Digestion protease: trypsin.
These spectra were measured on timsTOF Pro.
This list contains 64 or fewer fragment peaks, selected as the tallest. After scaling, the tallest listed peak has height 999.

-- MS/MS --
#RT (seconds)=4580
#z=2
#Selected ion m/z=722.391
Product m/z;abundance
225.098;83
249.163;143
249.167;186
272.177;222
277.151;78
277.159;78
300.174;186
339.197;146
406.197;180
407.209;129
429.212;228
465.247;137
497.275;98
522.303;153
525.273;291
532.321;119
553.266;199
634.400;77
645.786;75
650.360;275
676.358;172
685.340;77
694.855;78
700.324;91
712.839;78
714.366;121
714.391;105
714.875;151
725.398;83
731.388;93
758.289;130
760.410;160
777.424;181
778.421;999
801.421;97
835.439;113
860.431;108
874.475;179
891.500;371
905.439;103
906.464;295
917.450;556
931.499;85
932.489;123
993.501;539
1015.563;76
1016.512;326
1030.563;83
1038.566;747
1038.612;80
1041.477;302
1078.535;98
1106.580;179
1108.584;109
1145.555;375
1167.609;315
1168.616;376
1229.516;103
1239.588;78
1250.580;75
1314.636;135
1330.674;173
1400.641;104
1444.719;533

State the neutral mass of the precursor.
1442.767 Da, where the mass equals 2 times (m/z − 1.00728).

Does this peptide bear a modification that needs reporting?
No, nothing to report.

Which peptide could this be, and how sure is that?
IYEFIQQSFIR (0.99)

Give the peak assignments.
249.163 [a2] | 277.151 [b2] | 406.197 [b3] | 522.303 [y4] | 553.266 [b4] | 650.360 [y5] | 760.410 [y6-H2O] | 778.421 [y6] | 874.475 [y7-NH3] | 891.500 [y7] | 905.439 [b7-NH3] | 1038.566 [y8] | 1167.609 [y9] | 1168.616 [y9 13C] | 1330.674 [y10]

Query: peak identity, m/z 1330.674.
The signal at m/z 1330.674 corresponds to y10, namely the last 10 residues (YEFIQQSFIR), charge 1+.

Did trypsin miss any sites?
No site was missed.

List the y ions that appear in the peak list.
y4, y5, y6, y7, y8, y9 and y10.